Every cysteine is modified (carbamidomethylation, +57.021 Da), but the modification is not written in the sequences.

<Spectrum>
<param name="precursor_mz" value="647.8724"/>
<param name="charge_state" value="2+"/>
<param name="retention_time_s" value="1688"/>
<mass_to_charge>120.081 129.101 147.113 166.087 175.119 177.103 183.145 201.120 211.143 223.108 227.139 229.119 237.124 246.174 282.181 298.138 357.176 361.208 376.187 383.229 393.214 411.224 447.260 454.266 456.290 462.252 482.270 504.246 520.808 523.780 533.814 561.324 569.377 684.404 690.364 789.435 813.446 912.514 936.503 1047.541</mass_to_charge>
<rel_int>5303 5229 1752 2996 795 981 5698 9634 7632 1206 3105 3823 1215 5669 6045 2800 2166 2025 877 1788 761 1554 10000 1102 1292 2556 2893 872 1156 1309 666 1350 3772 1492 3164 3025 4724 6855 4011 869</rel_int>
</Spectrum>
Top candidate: unknown
Precursor neutral mass: 1293.730 Da

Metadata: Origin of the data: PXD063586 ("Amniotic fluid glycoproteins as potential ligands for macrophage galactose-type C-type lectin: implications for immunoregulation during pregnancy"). Species: Homo sapiens. The study tests whether human amniotic fluid glycoproteins bind the macrophage galactose-type C-type lectin (MGL, CLEC10A), a possible immunoregulatory route during pregnancy. Amniotic fluid proteins were isolated by MGL pull-down and by the GalNAc-binding lectins WFL and VVL, and identified by LC-MS/MS. MGL-isolated proteins were also separated by gel into fractions. The protease here was trypsin. Note that the instrument was Orbitrap Exploris 480.